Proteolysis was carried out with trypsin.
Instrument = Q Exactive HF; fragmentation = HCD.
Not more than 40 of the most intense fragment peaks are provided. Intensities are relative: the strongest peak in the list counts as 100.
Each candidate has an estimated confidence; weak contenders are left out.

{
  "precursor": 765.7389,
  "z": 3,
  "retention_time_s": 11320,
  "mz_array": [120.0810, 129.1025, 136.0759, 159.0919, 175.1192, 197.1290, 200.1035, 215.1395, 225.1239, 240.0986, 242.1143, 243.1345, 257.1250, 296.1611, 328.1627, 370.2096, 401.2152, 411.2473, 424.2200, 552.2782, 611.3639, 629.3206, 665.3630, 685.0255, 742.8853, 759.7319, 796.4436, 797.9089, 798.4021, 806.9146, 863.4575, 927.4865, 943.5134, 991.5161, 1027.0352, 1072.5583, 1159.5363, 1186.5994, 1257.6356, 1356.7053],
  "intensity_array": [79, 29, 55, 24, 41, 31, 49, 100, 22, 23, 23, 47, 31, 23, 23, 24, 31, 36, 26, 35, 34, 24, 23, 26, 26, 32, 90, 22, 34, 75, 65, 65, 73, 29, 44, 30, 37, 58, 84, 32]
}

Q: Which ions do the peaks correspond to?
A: 120.0810: imm. F; 175.1192: y1; 200.1035: int AQ; 215.1395: a2; 225.1239: b2-H2O; 243.1345: b2; 257.1250: int QQ; 296.1611: b3-H2O; 328.1627: int AQQ; 370.2096: int QQI; 411.2473: y3; 424.2200: b4-H2O; 552.2782: b5-H2O; 611.3639: y5; 629.3206: y11^2; 665.3630: b6-H2O; 685.0255: y18^3; 742.8853: y13^2; 759.7319: prec-H2O^3; 796.4436: y7; 797.9089: y14-H2O^2; 798.4021: y14-NH3^2; 806.9146: y14^2; 863.4575: y15^2; 927.4865: y16^2; 943.5134: y8; 991.5161: y17^2; 1027.0352: y18^2; 1072.5583: y9; 1186.5994: y10; 1257.6356: y11; 1356.7053: y12

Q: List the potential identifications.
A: ELAQQIQQVANEFGQSIHVR - 0.99